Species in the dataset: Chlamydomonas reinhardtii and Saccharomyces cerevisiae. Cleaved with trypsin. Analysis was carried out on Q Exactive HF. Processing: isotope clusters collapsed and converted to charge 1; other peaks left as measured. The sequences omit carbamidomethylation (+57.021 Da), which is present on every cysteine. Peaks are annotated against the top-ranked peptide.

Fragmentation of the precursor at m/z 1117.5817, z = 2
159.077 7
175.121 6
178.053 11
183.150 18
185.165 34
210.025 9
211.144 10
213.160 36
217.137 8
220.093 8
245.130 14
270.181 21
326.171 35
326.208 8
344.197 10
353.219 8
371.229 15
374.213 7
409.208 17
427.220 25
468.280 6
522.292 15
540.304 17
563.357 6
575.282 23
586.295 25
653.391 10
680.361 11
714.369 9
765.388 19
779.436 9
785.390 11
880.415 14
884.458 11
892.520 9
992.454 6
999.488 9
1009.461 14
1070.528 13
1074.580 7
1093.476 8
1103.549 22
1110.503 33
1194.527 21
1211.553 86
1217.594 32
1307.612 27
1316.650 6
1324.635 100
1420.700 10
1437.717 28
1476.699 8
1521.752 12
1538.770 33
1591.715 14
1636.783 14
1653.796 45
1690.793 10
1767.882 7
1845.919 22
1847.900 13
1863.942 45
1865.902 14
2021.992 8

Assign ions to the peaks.
159.08,internal-GT
183.15,internal-PI-CO
185.17,a(2)+
211.14,internal-PI
213.16,b(2)+
220.09,y(2)+
270.18,b(3)+
326.17,internal-PID
353.22,b(4)-H2O+
371.23,b(4)+
427.22,internal-TPID
468.28,b(5)+
540.30,internal-PIDTI
563.36,b(6)-H2O+
653.39,internal-PIDTII
765.39,y(6)+
779.44,b(8)-H2O+
880.42,y(7)+
892.52,b(9)-H2O+
1009.46,y(8)+
1093.48,y(9)-NH3+
1110.50,y(9)+
1194.53,y(10)-NH3+
1211.55,y(10)+
1307.61,y(11)-NH3+
1324.64,y(11)+
1420.70,y(12)-NH3+
1437.72,y(12)+
1521.75,y(13)-NH3+
1538.77,y(13)+
1636.78,y(14)-NH3+
1653.80,y(14)+
1845.92,y(16)-H2O+
1863.94,y(16)+
2021.99,y(18)+

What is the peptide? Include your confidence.
VLGTPIDTIITTEDRELFSN (confidence 99%)

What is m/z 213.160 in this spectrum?
mz=213.160; ion=b(2)+; description=the first 2 residues (VL), charge 1+

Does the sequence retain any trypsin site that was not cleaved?
Missed after R15; count 1.